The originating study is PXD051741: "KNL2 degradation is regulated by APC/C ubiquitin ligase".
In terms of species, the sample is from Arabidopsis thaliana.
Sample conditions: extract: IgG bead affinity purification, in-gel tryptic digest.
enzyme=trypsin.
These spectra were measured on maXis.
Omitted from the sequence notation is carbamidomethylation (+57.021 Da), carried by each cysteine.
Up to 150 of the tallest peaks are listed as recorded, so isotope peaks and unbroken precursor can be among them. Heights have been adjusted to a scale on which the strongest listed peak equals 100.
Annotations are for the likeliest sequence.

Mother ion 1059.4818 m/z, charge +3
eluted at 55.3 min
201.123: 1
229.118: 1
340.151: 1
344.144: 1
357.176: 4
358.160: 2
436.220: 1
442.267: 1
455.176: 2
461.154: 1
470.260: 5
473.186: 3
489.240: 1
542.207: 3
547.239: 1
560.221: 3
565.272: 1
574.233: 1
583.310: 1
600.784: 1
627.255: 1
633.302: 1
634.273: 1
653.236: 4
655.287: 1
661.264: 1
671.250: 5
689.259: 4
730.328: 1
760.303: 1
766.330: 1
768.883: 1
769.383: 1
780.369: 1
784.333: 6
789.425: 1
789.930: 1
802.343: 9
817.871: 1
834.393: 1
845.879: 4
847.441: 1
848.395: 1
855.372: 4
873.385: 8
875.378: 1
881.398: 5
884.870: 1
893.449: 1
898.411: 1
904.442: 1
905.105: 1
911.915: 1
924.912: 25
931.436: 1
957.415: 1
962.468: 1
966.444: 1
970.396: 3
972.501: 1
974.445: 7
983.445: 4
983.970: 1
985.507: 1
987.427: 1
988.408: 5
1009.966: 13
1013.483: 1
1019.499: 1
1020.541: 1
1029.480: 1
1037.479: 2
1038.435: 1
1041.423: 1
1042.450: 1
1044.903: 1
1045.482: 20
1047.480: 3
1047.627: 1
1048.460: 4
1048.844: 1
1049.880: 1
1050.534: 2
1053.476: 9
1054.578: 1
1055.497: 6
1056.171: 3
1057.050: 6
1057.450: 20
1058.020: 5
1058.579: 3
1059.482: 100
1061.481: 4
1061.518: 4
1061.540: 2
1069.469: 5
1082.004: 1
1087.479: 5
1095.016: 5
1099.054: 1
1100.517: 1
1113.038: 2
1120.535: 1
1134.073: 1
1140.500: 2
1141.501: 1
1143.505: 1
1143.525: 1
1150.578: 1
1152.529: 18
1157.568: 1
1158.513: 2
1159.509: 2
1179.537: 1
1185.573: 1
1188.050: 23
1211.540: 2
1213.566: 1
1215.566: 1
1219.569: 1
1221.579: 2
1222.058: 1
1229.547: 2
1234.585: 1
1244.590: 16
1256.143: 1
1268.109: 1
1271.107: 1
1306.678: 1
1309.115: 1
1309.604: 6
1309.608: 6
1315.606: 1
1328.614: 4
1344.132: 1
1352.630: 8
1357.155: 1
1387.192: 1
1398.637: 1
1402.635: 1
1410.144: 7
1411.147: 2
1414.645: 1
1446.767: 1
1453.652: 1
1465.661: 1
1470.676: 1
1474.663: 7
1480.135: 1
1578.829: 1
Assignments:
- y4, 436.220
- y9, 983.445
- y16++, 845.879
- y17++ +A, 881.398
- y18++ +S, 924.912
- y19++ +V, 974.445
- y20++ +A, 1009.966
- y21++ +A, 1045.482
- y22++ +V, 1095.016
- y23++ +D, 1152.529
- y24++ +A, 1188.050
- y25++ +L, 1244.590
- y26++ +E, 1309.115
- y27++ +S, 1352.630
- y28++ +D, 1410.144
- y29++ +E, 1474.663
- b2 +EV, 229.118
- b3 +E, 358.160
- b4 +D, 473.186
- b5 +S, 560.221
- b6 +E, 689.259
- b7 +L, 802.343
- b8 +A, 873.385
- b9 +D, 988.408
- b10 +V, 1087.479
- b11 +A, 1158.513
- b12 +A, 1229.547
- b13 +V, 1328.614
- y21-CH4SO++, 1013.483
- y23-CH4SO++, 1120.535
- y23-H2O++, 1143.525
- y24-NH3++, 1179.537
- y29-H2O++, 1465.661
- b3-H2O, 340.151
- b4-H2O, 455.176
- b5-H2O, 542.207
- b6-H2O, 671.250
- b7-H2O, 784.333
- b8-H2O, 855.372
- b9-H2O, 970.396
- b10-H2O, 1069.469
- b11-H2O, 1140.500
- b12-H2O, 1211.540
- a2, 201.123
- a6, 661.264
- prec-H2O+++, 1053.476
- prec+++, 1059.482
- internal-VED, 344.144
- internal-ADVA, 357.176
- b11-H2O iso1, 1141.501
- b11 iso1, 1159.509
Hits:
1. EVEDSELADVAAVSAGNNHEVGSM[+15.9949]IAEAMSK | 0.95
Calculated mass: 3175.4285 Da
Matched intensity: 71%
Backbone bonds with an ion: 16 of 30
Precursor neutral mass: 3175.424 Da
Residues whose order the peaks leave open: E1-V2, G16-G22, S23-E27, A28-K31